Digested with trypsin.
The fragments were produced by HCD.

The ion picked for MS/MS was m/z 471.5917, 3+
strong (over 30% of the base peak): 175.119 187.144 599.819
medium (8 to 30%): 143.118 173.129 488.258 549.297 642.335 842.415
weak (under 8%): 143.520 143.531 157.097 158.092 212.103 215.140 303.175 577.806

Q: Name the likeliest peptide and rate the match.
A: TLTVRAEGPGGAGAR
Posterior probability: 99%

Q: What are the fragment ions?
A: 158.092: y(1)-17, 175.119: y(1), 187.144: a(2), 212.103: int. GPG, 215.140: b(2), 303.175: y(3), 488.258: y(6), 549.297: y(12)^2, 599.819: y(13)^2, 642.335: y(8), 842.415: y(10)